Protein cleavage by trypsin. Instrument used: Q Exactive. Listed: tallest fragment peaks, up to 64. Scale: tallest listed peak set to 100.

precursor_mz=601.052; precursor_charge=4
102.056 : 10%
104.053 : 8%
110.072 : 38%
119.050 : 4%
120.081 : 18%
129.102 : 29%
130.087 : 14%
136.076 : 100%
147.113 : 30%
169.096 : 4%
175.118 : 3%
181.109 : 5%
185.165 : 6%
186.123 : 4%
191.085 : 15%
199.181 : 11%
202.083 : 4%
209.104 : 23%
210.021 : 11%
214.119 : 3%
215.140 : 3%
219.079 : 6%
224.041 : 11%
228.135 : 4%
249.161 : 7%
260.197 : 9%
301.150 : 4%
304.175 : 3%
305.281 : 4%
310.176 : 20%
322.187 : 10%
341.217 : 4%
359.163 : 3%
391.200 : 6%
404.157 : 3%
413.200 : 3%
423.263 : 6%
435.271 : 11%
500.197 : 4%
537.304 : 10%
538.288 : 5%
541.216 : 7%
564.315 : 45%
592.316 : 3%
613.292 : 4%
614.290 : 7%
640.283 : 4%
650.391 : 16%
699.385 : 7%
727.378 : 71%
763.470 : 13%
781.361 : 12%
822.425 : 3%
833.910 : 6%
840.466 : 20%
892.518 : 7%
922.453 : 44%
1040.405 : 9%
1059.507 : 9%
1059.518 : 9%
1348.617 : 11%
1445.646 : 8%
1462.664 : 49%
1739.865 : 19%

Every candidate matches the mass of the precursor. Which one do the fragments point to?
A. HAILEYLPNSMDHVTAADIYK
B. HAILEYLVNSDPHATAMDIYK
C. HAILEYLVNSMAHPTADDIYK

C, peptide HAILEYLVNSMAHPTADDIYK. Matched b and y ion counts: 12 for A, 14 for B and 17 for C.

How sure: 99%
Peak identities:
  147.113 y1
  310.176 y2
  423.263 y3
  538.288 y4
  413.200 y7++
  922.453 y8
  1059.507 y9
  1348.617 y12
  1462.664 y13
  781.361 y14++
  613.292 y16+++
  209.104 b2
  322.187 b3
  435.271 b4
  564.315 b5
  727.378 b6
  840.466 b7
  129.102 y1-H2O
  130.087 y1-NH3
  1445.646 y13-NH3
  304.175 b3-H2O
  181.109 a2
  699.385 a6
  186.123 int VN-CO
  191.085 int SM-CO
  202.083 int NS
  214.119 int VN
  219.079 int SM
  301.150 int VNS
  500.197 int PTADD
  102.056 immonium E
  104.053 immonium M
  110.072 immonium H
  136.076 immonium Y